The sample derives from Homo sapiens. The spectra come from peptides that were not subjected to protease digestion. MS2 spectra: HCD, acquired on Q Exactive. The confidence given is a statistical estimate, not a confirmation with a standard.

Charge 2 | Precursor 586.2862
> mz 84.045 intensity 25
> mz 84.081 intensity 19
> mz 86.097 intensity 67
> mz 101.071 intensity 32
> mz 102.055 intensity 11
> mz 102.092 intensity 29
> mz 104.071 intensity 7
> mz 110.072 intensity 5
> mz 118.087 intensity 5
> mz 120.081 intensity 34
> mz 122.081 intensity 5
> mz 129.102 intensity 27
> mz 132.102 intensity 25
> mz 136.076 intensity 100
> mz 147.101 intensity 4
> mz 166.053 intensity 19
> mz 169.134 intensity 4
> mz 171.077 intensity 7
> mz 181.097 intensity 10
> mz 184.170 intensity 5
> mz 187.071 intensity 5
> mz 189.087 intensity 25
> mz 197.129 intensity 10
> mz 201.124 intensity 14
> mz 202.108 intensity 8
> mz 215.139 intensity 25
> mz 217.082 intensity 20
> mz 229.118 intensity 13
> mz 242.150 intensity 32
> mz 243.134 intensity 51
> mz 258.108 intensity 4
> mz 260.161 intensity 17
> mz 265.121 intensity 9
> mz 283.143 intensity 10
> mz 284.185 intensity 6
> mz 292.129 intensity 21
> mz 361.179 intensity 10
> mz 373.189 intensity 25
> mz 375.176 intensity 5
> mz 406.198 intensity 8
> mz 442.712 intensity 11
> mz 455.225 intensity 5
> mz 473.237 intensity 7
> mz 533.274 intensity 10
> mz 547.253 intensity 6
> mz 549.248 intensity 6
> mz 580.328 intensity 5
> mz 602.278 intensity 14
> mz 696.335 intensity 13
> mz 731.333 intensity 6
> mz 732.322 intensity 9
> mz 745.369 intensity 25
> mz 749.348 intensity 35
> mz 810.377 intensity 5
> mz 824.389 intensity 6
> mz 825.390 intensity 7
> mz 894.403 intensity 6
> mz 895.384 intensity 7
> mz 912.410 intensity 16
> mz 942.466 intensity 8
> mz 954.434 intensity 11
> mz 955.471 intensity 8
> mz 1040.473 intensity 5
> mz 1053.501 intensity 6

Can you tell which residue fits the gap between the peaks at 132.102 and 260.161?
A difference of 128.059 is observed; it matches glutamine (Q), residue mass 128.059.

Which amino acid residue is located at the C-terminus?
It is leucine or isoleucine (L/I).

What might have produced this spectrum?
SEKQEFYQL
P(correct): 99%

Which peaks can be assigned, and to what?
84.045	immonium E-H2O
84.081	immonium K-NH3
86.097	immonium L/I
101.071	immonium Q
102.055	immonium E
120.081	immonium F
132.102	y_1+
136.076	immonium Y
189.087	a_2+
217.082	b_2+
242.150	y_2-H2O+
243.134	y_2-NH3+
258.108	QE internal
260.161	y_2+
292.129	YQ internal
375.176	b_6++
406.198	y_3-NH3+
455.225	b_4-H2O+
473.237	b_4+
533.274	KQEF internal
602.278	b_5+
731.333	b_6-H2O+
732.322	b_6-NH3+
749.348	b_6+
894.403	b_7-H2O+
895.384	b_7-NH3+
912.410	b_7+
1040.473	b_8+

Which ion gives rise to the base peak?
The ion immonium Y accounts for m/z 136.076: the immonium ion of tyrosine.

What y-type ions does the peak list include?
y1 and y2.

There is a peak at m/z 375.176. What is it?
m/z 375.176, ion b_6++, the first 6 residues (SEKQEF), charge 2+.